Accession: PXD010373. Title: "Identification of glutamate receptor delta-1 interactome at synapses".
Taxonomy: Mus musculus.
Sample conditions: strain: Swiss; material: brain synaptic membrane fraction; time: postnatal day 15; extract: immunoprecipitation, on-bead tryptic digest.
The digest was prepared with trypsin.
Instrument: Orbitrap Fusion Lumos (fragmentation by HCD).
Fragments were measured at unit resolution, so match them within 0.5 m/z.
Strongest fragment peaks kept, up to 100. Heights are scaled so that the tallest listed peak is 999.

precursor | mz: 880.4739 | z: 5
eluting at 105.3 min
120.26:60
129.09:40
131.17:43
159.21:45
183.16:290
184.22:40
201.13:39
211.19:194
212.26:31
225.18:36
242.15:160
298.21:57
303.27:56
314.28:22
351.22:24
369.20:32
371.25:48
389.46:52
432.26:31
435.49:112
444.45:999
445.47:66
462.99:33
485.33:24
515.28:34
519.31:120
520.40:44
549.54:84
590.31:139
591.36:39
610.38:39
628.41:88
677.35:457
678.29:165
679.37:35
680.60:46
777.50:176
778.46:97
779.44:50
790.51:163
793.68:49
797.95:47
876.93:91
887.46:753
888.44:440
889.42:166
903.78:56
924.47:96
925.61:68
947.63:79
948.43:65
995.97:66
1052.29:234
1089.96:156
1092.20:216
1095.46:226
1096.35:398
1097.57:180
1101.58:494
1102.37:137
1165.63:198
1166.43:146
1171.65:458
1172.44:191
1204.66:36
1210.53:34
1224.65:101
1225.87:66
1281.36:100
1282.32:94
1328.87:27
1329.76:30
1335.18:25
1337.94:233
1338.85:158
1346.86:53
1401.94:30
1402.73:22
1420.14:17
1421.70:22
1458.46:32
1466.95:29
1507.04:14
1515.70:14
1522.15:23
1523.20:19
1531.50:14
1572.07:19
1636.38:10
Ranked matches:
* LQENLQQLQHSTNQLAKETNELLKELGSLPLPLSASEQR | 99%
PTMs: none; Formula: C189H317N55O65; Backbone bonds with an ion: 16 of 38; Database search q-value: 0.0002; Organism: Mus musculus; Observed mass: 4397.333 Da
What each peak is:
m/z 225.18: b2-NH3+
m/z 242.15: b2+
m/z 303.27: y2+
m/z 371.25: b3+
m/z 432.26: y3+
m/z 444.45: y8++
m/z 485.33: b4+
m/z 519.31: y4+
m/z 520.40: y4+ M+1
m/z 549.54: y10++
m/z 590.31: y5+
m/z 591.36: y5+ M+1
m/z 677.35: y6+
m/z 678.29: y6+ M+1
m/z 790.51: y7+
m/z 876.93: prec-H2O^5
m/z 887.46: y8+
m/z 888.44: y8+ M+1
m/z 924.47: b16++
m/z 1095.46: b9+ or b29-H2O+++
m/z 1101.58: b29+++
m/z 1171.65: b31+++
m/z 1224.65: b21++
m/z 1281.36: b22++
m/z 1328.87: b23-H2O++
m/z 1337.94: b23++
m/z 1401.94: b24++